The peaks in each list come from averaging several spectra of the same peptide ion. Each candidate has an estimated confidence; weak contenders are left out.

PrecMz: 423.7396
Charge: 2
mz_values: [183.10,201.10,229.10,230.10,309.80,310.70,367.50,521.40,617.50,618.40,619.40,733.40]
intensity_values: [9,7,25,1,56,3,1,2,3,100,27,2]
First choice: LDPVFQK
Reliability: 98%
Next best: -
Modified residues: none; Molecular formula: C40H63N9O11; Share of listed intensity explained: 91%; Bond coverage: 1 of 6; Protein's organism: Escherichia coli; Order not shown by the fragments: L1-D2, P3-K7
Fragment assignments: 618.40: y5 | 309.80: y5²⁺ | 619.40: y5 isotope | 229.10: b2 | 201.10: a2

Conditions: Species sampled: Escherichia coli. Fragmentation = CID. Low-resolution MS/MS; allow 0.5 m/z on fragment masses.